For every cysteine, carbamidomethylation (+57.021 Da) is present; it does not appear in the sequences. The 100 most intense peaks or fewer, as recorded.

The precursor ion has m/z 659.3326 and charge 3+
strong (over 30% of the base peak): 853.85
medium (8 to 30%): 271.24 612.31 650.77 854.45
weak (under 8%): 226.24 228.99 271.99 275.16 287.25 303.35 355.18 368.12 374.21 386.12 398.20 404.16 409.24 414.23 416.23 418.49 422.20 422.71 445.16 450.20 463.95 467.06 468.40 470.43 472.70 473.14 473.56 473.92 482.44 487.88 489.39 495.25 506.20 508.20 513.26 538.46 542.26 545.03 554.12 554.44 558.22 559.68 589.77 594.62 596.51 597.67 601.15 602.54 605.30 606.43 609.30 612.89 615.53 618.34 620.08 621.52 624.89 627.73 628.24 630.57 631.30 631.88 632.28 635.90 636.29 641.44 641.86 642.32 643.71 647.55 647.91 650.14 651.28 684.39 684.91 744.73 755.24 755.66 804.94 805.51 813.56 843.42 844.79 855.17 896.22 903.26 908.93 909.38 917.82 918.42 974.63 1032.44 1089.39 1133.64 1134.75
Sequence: AAQPVAAGAHASTPQEAAATR
How sure: very high
Also possible: none in contention
Theoretical neutral mass: 1974.9872 Da; Mass error: -5.7 ppm; Explained intensity: 40%; Bonds covered: 7 of 20; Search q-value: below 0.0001; Order not fixed by the main ion series: P4-V5, A7-S12, P14-Q15, E16-R21
Marked peaks: 271.24 is b3+, 450.20 is b5-NH3+, 538.46 is b6+, 612.31 is y19+++, 618.34 is y6+, 755.66 is y16++, 843.42 is y8+, 853.85 is y18++, 1032.44 is b12+, 1133.64 is b13+, 1134.75 is b13+ 13C

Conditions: Biological source: Prymnesium parvum. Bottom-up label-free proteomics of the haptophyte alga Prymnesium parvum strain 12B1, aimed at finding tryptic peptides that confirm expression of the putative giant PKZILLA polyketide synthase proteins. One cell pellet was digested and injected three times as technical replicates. Recorded for this sample: strain: 12B1; material: lyophilized cell pellet; extract: tryptic peptides (urea/SDS lysate). Digested with trypsin. Instrument used: Orbitrap Fusion. Fragmentation used: CID. The fragment scans are low resolution (about ±0.5 m/z).